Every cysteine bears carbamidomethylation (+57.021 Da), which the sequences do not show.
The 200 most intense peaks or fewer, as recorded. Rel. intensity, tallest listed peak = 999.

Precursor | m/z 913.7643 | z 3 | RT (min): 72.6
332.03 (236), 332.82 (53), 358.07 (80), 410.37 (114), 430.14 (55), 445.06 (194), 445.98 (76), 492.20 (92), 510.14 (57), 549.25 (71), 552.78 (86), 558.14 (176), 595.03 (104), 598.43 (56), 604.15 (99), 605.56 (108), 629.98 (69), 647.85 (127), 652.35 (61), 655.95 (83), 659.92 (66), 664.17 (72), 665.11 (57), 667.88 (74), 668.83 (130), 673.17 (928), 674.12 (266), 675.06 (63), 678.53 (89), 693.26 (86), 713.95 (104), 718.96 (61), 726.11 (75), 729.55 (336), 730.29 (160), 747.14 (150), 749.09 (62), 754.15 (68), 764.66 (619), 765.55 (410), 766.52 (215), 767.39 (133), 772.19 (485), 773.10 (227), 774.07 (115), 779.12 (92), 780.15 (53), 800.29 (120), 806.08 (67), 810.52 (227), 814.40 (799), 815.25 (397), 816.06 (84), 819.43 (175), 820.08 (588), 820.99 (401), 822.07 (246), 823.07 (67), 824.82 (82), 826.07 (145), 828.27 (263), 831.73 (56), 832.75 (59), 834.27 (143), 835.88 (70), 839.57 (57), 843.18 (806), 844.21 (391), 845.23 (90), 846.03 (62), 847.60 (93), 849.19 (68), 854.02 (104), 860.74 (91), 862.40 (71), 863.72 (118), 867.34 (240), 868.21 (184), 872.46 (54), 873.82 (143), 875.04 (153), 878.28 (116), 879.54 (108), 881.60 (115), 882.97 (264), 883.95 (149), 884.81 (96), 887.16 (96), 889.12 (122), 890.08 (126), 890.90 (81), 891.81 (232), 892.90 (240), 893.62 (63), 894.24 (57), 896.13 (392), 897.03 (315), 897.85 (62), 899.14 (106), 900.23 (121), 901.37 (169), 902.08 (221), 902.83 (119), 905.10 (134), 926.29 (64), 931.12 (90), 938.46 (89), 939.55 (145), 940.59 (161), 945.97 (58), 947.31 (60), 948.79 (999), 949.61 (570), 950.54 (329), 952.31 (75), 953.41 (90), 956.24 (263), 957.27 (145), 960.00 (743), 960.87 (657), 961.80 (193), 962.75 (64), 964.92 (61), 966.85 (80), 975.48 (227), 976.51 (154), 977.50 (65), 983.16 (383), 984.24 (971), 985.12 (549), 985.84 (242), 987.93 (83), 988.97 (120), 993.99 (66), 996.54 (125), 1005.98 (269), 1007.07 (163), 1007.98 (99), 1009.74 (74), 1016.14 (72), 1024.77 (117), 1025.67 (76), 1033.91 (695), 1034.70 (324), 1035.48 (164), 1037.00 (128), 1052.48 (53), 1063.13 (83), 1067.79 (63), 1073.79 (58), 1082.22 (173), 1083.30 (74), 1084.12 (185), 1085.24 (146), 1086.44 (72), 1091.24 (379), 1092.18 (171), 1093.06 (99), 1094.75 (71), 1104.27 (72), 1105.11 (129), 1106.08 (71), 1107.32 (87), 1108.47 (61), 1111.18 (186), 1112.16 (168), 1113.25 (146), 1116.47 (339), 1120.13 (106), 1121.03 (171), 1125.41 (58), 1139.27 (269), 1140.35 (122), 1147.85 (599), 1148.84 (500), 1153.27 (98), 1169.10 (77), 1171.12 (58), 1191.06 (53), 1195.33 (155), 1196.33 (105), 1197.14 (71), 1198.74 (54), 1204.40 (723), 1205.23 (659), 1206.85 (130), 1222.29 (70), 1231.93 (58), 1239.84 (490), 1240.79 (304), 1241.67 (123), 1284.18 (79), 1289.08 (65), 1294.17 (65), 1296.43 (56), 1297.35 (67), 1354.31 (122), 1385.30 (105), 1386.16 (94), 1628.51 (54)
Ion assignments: 948.79 = b18++, 984.24 = b19++, 673.17 = y6, 843.18 = y8, 1204.40 = b23++, 1033.91 = b20++, 1147.85 = b22++, 1239.84 = b24++, 772.19 = y7, 844.21 = y8 iso1, 1091.24 = b21++, 674.12 = y6 iso1, 956.24 = y9, 828.27 = b16++, 867.34 = y16++, 332.03 = y3, 773.10 = y7 iso1, 810.52 = y15++, 445.06 = y4, 558.14 = y5, 747.14 = b8, 957.27 = y9 iso1, 890.08 = b9-NH3, 889.12 = b9-H2O, 1354.31 = b13, 1120.13 = b11, 693.26 = y13++, 890.90 = b9-NH3 iso1, 445.98 = y4 iso1
Shortlist:
  TAACGGTQCVNSFGDEQLAVDLLANK: 99%
Chemical formula: C113H183N33O42S2
Calculated mass: 2738.2640 Da
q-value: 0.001
Observed mass: 2738.271 Da
Residues whose order the peaks leave open: T1-Q8, C9-V10, S12-F13, G14-E16, N25-K26

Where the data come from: The proteins had been digested by trypsin. Tandem mass spectra were obtained by CID. The fragment scans are low resolution (about ±0.5 m/z).